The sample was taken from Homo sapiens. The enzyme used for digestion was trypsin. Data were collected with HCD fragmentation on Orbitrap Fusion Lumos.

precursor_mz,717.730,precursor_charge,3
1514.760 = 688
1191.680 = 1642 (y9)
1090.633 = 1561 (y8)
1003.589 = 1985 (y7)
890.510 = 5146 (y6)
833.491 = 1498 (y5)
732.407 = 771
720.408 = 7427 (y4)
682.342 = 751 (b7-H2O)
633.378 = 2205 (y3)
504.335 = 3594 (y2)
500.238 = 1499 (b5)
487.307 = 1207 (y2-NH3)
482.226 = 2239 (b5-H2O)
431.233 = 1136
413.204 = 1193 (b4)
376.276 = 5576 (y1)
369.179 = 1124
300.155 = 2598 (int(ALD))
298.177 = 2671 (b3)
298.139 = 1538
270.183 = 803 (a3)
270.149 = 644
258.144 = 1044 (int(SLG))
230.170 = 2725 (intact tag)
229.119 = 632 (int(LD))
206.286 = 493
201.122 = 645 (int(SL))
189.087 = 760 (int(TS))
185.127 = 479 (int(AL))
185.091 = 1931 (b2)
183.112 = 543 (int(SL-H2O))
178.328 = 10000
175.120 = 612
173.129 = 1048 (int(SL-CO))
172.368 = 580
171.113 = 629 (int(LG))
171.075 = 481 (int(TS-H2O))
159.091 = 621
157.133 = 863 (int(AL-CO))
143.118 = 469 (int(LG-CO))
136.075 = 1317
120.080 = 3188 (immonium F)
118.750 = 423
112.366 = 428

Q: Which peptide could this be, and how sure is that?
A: (ac)-AALDSLSLFTSLGLSEQK(tmt), 99%

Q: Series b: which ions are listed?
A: b2, b3, b4 and b5.

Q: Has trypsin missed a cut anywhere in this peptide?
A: There are none.